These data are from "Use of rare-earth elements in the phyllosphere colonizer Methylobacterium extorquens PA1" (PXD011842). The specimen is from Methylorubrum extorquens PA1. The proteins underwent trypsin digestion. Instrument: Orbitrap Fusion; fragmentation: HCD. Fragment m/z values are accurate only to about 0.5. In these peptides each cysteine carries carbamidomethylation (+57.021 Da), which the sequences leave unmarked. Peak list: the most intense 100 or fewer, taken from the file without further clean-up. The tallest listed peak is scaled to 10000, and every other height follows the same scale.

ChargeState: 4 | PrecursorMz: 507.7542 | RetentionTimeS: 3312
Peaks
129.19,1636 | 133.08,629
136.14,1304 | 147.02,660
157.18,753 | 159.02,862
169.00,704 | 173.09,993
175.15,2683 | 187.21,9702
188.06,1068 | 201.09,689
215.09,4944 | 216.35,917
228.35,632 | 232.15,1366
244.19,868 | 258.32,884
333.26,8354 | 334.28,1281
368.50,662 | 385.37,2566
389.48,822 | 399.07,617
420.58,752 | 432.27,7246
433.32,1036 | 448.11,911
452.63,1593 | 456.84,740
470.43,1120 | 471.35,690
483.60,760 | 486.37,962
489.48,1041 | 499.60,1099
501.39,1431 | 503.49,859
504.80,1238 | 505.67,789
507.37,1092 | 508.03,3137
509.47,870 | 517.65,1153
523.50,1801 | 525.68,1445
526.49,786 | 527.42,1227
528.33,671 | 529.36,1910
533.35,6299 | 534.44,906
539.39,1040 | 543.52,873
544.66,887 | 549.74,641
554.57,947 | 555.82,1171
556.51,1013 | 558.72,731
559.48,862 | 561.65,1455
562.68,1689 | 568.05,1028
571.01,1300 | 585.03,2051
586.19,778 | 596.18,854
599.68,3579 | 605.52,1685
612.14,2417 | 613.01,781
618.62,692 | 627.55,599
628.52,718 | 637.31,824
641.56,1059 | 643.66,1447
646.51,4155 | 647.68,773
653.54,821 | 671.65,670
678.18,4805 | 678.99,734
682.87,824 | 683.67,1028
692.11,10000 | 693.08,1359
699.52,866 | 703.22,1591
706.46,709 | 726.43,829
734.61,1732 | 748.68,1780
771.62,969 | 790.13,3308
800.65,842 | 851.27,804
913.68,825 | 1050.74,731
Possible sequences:
- TLLDHGYLHGDCLTVTGR: 99%
Modifications: only the fixed ones
Formula: C87H138N26O28S
Calculated mass: 2026.9895 Da
Precursor error: -0.9 ppm
Intensity explained: 43%
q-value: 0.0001
Neutral mass: 2026.988 Da
Peak assignments: Y immonium at 136.14 | y1-18 at 157.18 | y1 at 175.15 | a2 at 187.21 | b2 at 215.09 | y2 at 232.15 | y3 at 333.26 | y4 at 432.27 | y4+i at 433.32 | parent-18^4 at 503.49 | y5 at 533.35 | y5+i at 534.44 | b10^2 at 554.57 | b6 at 637.31 | y6 at 646.51 | y6+i at 647.68 | b12-18^2 at 682.87 | b12^2 at 692.11 | b13^2 at 748.68 | b14-18^2 at 790.13 | y15^2 at 851.27